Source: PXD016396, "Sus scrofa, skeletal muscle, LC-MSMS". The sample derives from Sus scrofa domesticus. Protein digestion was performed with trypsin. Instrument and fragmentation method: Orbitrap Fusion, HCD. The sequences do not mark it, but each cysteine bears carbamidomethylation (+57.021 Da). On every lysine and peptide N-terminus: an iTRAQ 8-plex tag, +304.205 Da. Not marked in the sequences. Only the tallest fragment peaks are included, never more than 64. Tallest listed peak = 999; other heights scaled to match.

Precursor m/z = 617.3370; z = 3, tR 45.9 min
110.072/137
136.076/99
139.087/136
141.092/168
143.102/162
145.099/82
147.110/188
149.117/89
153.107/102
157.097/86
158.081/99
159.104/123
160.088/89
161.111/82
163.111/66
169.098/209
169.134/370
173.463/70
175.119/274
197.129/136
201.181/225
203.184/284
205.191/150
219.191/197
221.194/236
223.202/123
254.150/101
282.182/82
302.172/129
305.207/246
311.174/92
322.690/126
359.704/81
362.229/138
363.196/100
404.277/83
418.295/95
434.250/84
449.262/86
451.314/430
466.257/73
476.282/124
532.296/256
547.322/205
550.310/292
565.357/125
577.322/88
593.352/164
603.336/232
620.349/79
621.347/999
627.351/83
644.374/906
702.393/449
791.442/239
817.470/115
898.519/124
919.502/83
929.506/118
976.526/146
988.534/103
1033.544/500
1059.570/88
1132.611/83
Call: GSTAPVGGGAFPAISTR
Chance of being right: 0.99
Error: -5.9 ppm | Intensity explained: 56% | Cleavages seen: 15 of 16 | Observed mass: 1848.989 Da
Fragment matches: 157.097 = int. VG; 169.098 = int. AP; 169.134 = int. PV-CO; 175.119 = y1; 197.129 = int. PV; 254.150 = int. PVG; 282.182 = int. PAI; 302.172 = int. IST; 322.690 = y6++; 362.229 = b1; 363.196 = y3; 449.262 = b2; 476.282 = y4; 532.296 = b3-H2O; 547.322 = y5; 550.310 = b3; 593.352 = a4; 603.336 = b4-H2O; 621.347 = b4; 627.351 = y6-NH3; 644.374 = y6; 791.442 = y7; 817.470 = b6; 919.502 = y9; 976.526 = y10; 988.534 = b9; 1033.544 = y11; 1059.570 = b10; 1132.611 = y12